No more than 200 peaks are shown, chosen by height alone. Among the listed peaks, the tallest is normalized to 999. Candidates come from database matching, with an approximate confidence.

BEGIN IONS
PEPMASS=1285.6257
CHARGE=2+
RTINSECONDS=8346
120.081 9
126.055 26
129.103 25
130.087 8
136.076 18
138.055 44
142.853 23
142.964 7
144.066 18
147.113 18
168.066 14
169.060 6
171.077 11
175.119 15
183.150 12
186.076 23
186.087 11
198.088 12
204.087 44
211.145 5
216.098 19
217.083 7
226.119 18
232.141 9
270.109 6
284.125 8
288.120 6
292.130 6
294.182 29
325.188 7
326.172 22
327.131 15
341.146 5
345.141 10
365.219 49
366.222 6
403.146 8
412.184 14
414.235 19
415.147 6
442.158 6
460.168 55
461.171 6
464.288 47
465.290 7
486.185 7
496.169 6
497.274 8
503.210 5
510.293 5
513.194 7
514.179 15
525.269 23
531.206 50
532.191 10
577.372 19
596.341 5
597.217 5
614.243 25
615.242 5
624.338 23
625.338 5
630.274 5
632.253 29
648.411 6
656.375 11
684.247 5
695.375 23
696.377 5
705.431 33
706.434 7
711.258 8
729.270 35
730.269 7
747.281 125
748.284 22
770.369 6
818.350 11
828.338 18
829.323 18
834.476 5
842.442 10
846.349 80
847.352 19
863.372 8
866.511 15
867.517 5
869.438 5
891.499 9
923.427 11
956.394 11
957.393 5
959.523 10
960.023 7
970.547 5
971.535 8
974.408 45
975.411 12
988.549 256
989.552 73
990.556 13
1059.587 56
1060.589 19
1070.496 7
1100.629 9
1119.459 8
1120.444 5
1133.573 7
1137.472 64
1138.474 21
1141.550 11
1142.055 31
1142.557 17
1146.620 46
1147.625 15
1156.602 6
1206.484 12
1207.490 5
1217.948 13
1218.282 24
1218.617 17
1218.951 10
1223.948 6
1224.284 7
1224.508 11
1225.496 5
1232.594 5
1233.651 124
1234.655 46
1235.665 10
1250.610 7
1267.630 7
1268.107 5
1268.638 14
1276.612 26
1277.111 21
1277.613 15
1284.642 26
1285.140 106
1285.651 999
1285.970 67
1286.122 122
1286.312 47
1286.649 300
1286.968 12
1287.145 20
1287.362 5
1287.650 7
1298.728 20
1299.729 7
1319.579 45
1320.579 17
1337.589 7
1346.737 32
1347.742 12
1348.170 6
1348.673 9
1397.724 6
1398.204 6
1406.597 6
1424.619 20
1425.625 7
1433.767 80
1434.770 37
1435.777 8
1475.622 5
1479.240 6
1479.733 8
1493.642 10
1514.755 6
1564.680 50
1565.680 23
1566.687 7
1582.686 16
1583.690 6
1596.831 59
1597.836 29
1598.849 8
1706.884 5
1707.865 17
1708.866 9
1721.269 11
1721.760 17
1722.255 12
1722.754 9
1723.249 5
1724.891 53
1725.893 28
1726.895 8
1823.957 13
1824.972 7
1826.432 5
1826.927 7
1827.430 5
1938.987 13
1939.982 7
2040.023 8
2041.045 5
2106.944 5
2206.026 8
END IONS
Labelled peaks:
y1 +K: 147.11
y2 +F: 294.18
y3 +A: 365.22
y4 +V: 464.29
y5 +I: 577.37
y6 +A: 648.41
y7 +G: 705.43
y8 +E: 834.48
y9 +G: 891.50
y10 +P: 988.55
y11 +A: 1059.59
y12 +S: 1146.62
y13 +S: 1233.65
y14 +I: 1346.74
y15 +S: 1433.77
y16 +Y: 1596.83
y17 +Q: 1724.89
y18 +V: 1823.96
y19 +D: 1938.99
y20 +T: 2040.02
b2 +(cam)-AS: 216.10
b3 +E: 345.14
b4 +D: 460.17
b5 +A: 531.21
b6 +T: 632.25
b7 +D: 747.28
b8 +V: 846.35
b9 +Q: 974.41
b10 +Y: 1137.47
b11 +S: 1224.51
b12 +I: 1337.59
b13 +S: 1424.62
b15 +SA: 1582.69
b21: 2106.94
b22 +V: 2206.03
y1-H2O: 129.10
y1-NH3: 130.09
y10-H2O: 970.55
y17-H2O: 1706.88
y17-NH3: 1707.87
b2-H2O: 198.09
b3-H2O: 327.13
b4-H2O: 442.16
b5-H2O: 513.19
b6-H2O: 614.24
b7-H2O: 729.27
b8-H2O: 828.34
b9-H2O: 956.39
b10-H2O: 1119.46
b10-NH3: 1120.44
b11-H2O: 1206.48
b12-H2O: 1319.58
b14-H2O: 1493.64
b15-H2O: 1564.68
a5: 503.21
a8: 818.35
precursor-H2O++: 1276.61
int SE: 217.08
int APG: 226.12
int DAT-H2O: 270.11
int PGE: 284.13
int DAT: 288.12
int QY: 292.13
int PGEG: 341.15
int SEDA: 403.15
int PGEGA: 412.18
int PGEGAI: 525.27
imm. F: 120.08
imm. Y: 136.08
y3 isotope: 366.22
b4 isotope: 461.17
y4 isotope: 465.29
b6-H2O isotope: 615.24
y7 isotope: 706.43
b7-H2O isotope: 730.27
b7 isotope: 748.28
b8 isotope: 847.35
b9-H2O isotope: 957.39
b9 isotope: 975.41
y10 isotope: 989.55
y10 2nd isotope: 990.56
y11 isotope: 1060.59
b10 isotope: 1138.47
y12 isotope: 1147.63
b11-H2O isotope: 1207.49
y13 isotope: 1234.66
y13 2nd isotope: 1235.67
precursor-H2O++ isotope: 1277.11
precursor-H2O++ 2nd isotope: 1277.61
b12-H2O isotope: 1320.58
y14 isotope: 1347.74
b13 isotope: 1425.63
y15 isotope: 1434.77
y15 2nd isotope: 1435.78
b15-H2O isotope: 1565.68
b15-H2O 2nd isotope: 1566.69
b15 isotope: 1583.69
y16 isotope: 1597.84
y16 2nd isotope: 1598.85
y17-NH3 isotope: 1708.87
y17 isotope: 1725.89
y17 2nd isotope: 1726.90
y18 isotope: 1824.97
y19 isotope: 1939.98
Proposed sequence: (cam)-ASEDATDVQYSISSAPGEGAIVAFK (prob. 65%); or none of these (prob. 35%)
Neutral mass: 2569.237 Da

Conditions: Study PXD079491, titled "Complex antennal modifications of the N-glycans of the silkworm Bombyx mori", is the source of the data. Organism: Bombyx mori. Recorded for this sample: extract: HILIC glycopeptide enrichment, trypsin in-solution digest. Digested with trypsin. MS/MS on Q Exactive HF, fragmentation by HCD.